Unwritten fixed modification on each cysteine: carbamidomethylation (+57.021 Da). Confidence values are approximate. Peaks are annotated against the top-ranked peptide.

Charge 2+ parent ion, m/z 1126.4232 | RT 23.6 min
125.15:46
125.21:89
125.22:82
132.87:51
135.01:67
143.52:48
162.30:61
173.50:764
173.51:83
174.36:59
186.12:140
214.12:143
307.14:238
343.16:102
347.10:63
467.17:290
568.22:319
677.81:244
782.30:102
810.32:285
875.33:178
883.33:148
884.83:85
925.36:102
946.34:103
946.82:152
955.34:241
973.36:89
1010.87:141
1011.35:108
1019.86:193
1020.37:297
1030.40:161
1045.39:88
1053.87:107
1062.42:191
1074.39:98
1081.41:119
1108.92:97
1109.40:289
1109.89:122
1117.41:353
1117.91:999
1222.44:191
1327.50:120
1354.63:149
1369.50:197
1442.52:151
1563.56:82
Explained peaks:
- 186.12: a2
- 214.12: b2
- 307.14: y2
- 343.16: b3
- 347.10: int(ECG)
- 467.17: y3
- 568.22: y4
- 782.30: y12^2
- 810.32: y6
- 875.33: y14^2
- 883.33: b8
- 884.83: b15-NH3^2
- 925.36: y7
- 946.34: y15-H2O^2
- 946.82: y15-NH3^2
- 955.34: y15^2
- 973.36: b16^2
- 1010.87: y16-H2O^2
- 1011.35: y16-NH3^2
- 1019.86: y16^2
- 1020.37: y16^2 13C
- 1030.40: b9
- 1045.39: y8-NH3
- 1062.42: y8
- 1117.41: precursor-H2O^2
- 1117.91: precursor-NH3^2
- 1222.44: y9
- 1327.50: b11
- 1369.50: y10
- 1442.52: b12
- 1563.56: y12
Peptide: NVECGEGHFCHDNQTCCK (99%)
Modified residues: only the fixed ones
Monoisotopic mass: 2250.8299 Da
Precursor mass error: +0.8 ppm
Bonds covered: 12 of 17
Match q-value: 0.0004
From protein: Progranulin (Grn, P28798)
Measured neutral mass: 2250.832 Da
Peptide ends: one end was not made by the enzyme
Order not shown by the fragments: N1-V2, G5-E6, G7-H8, N13-Q14, C17-K18

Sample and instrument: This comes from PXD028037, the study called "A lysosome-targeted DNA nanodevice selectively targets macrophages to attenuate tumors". The analysed material came from Mus musculus. The protein sample was treated with trypsin for digestion. Fragment spectra were generated by HCD and measured on Orbitrap Fusion Lumos.